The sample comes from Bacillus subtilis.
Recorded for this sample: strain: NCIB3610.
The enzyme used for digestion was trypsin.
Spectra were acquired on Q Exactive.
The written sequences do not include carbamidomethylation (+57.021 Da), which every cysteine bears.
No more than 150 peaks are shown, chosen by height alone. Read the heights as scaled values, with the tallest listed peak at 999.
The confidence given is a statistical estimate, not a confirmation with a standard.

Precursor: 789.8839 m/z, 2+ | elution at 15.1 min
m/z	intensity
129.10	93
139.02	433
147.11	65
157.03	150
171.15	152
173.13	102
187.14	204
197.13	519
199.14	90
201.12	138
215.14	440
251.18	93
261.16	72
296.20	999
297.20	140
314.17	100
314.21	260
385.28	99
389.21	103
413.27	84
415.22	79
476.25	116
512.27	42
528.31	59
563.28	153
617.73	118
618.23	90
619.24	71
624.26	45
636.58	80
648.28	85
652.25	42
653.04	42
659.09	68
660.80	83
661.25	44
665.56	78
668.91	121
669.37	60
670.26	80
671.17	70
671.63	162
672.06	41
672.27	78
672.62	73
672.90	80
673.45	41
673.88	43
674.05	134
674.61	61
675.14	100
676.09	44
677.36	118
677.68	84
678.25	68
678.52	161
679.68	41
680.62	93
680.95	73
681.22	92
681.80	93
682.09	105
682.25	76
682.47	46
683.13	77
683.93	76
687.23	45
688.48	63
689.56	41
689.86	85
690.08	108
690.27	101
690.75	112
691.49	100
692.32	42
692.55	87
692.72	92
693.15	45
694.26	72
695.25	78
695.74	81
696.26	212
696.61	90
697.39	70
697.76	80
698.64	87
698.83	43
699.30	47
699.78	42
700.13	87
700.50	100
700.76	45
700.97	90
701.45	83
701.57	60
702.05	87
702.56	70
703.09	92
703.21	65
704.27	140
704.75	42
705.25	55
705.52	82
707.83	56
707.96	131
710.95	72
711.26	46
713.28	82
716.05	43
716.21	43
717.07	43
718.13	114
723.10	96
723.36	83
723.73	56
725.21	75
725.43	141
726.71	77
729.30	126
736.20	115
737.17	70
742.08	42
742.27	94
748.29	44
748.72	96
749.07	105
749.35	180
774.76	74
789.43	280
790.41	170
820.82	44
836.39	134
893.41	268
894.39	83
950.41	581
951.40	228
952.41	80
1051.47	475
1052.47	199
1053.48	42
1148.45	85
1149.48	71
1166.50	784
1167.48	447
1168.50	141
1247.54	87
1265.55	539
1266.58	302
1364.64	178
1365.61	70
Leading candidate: ITVVDTGGSGESSGANK [99%]
Modifications: none | Intensity explained: 43% | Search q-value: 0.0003 | Protein: Flotillin-like protein FloT (floT, O32076) | Protein positions: 435-451 | Organism: Bacillus subtilis | Measured neutral mass: 1577.753 Da | Order taken from the database: I1-T2, G14-A15
Peak assignments: y1-H2O = 129.10 | y1 = 147.11 | internal-VV-CO = 171.15 | internal-TV-CO = 173.13 | a2 = 187.14 | b2-H2O = 197.13 | internal-VV = 199.14 | internal-TV = 201.12 | b2 = 215.14 | y2 = 261.16 | b3-H2O = 296.20 | b3-H2O M+1 = 297.20 | internal-VVD = 314.17 | b3 = 314.21 | a4 = 385.28 | y4 = 389.21 | b4 = 413.27 | internal-TVVD = 415.22 | y5 = 476.25 | b5 = 528.31 | y6 = 563.28 | y7 = 692.32 | y8 = 749.35 | y9 = 836.39 | y10 = 893.41 | y11 = 950.41 | y11 M+1 = 951.40 | y11 M+2 = 952.41 | y12 = 1051.47 | y12 M+1 = 1052.47 | y12 M+2 = 1053.48 | y13-NH3 = 1149.48 | y13 = 1166.50 | y14-H2O = 1247.54 | y14 = 1265.55 | y15 = 1364.64